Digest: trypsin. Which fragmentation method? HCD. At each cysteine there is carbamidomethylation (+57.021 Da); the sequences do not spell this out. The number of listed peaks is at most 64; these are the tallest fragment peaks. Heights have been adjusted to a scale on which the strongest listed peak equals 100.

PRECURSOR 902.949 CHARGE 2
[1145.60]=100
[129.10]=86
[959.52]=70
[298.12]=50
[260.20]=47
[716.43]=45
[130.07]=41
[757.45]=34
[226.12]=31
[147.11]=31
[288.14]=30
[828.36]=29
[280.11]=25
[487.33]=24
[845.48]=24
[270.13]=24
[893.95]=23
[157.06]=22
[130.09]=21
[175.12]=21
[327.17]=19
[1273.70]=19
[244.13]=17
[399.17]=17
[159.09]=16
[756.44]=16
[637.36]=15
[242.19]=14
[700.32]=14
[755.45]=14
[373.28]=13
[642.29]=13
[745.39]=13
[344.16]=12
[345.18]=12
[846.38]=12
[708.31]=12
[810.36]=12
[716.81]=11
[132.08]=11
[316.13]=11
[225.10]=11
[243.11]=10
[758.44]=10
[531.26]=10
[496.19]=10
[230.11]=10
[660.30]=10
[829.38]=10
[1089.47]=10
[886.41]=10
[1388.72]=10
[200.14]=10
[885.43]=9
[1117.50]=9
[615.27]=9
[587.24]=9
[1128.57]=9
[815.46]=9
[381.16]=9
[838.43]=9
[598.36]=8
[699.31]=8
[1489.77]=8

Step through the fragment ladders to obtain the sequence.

The 2+ precursor at m/z 902.949 corresponds to a neutral mass of 1803.883 Da.

y ladder as read from the C-terminus, with water plus a proton (19.018) as the base:
y1 147.11: +128.09 = K
y2 260.20: +113.09 = L/I
y3 373.28: +113.08 = L/I
y4 487.33: +114.05 = N
y6 716.43: +229.10 = a gap (could be Q + T, in either order)
y7 845.48: +129.05 = E
y8 959.52: +114.04 = N
y9 1145.60: +186.08 = W
y10 1273.70: +128.10 = K
y11 1388.72: +115.02 = maybe D
y12 1489.77: +101.05 = T
The last y ion falls 315.12 short of MH+, which corresponds to a gap (could be E + W, in either order)

b ladder, read from the N-terminal end, beginning with a proton (1.007):
b2 316.13: +315.12 = a gap (could be E + W, in either order)
b? 660.30: +344.17 = a stretch of undetermined residues
b? 846.38: +186.08 = W
b? 1089.47: +243.09 = a gap (could be D + Q, or E + N, or G + W, in either order)

Combined: [gap 315.12]T[gap 115.02]KWNE[gap 229.10]NLLK. These steps give only the mass of each gap. L stands for leucine or isoleucine, which have the same mass.

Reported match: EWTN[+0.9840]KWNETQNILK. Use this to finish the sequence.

315.12 = EW (calculated 315.122)
115.02 = N[+0.9840] (calculated 115.027)
229.10 = TQ (calculated 229.106)
The whole peptide comes to 1803.879 Da, against 1803.883 measured.

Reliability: 0.99
What each peak is: 129.10 -> y1-H2O; 130.09 -> y1-NH3; 147.11 -> y1; 159.09 -> Imm-W; 230.11 -> int(TQ); 242.19 -> y2-H2O; 243.11 -> int(QN); 244.13 -> int(N[+0.9840]K); 260.20 -> y2; 288.14 -> a2; 298.12 -> b2-H2O; 316.13 -> b2; 327.17 -> int(TN[+0.9840]K-H2O); 344.16 -> int(TQN); 345.18 -> int(TN[+0.9840]K); 373.28 -> y3; 399.17 -> b3-H2O; 487.33 -> y4; 531.26 -> int(WTN[+0.9840]K); 587.24 -> b9-NH3++; 598.36 -> y5-NH3; 637.36 -> y10++; 642.29 -> b5-H2O; 660.30 -> b5; 716.43 -> y6; 716.81 -> b11++; 745.39 -> y12++; 828.36 -> b6-H2O; 838.43 -> y13++; 845.48 -> y7; 846.38 -> b6; 893.95 -> precursor-H2O++; 959.52 -> y8; 1089.47 -> b8; 1128.57 -> y9-NH3; 1145.60 -> y9; 1273.70 -> y10; 1388.72 -> y11; 1489.77 -> y12